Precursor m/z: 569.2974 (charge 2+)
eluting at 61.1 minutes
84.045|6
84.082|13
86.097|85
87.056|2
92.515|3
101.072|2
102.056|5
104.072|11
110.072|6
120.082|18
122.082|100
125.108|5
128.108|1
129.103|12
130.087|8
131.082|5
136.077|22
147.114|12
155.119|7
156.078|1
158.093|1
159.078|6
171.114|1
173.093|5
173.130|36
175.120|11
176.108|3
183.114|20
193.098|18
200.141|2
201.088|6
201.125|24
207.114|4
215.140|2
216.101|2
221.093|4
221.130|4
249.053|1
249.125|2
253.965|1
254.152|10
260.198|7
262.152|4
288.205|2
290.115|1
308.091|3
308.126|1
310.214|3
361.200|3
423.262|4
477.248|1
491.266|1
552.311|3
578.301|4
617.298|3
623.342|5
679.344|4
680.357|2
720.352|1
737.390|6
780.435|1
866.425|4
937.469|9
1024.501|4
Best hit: LSAENAEYLK
Match confidence: 0.99
Modifications: none
Backbone bonds with an ion: 9 of 9
Stretches of unproven order: none
Fragment annotation:
Imm-E-H2O: 84.05
Imm-K-NH3: 84.08
Imm-L/I: 86.10
Imm-N: 87.06
Imm-E: 102.06
y1-H2O: 129.10
y1-NH3: 130.09
SA-CO internal: 131.08
Imm-Y: 136.08
y1: 147.11
SA internal: 159.08
AE-CO internal: 173.09
a2: 173.13
b2-H2O: 183.11
AE internal: 201.09
b2: 201.13
b3-H2O: 254.15
y2: 260.20
y3: 423.26
y4: 552.31
y5: 623.34
y6-NH3: 720.35
y6: 737.39
y7: 866.43
y8: 937.47
y9: 1024.50

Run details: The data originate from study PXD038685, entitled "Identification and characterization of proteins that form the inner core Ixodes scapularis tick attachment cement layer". Species listed for the study: Ixodes scapularis and Oryctolagus cuniculus. Conditions of this sample: extract: urea protein extract, trypsin digest. For digestion, trypsin was used. What were the spectra measured on? Q Exactive HF.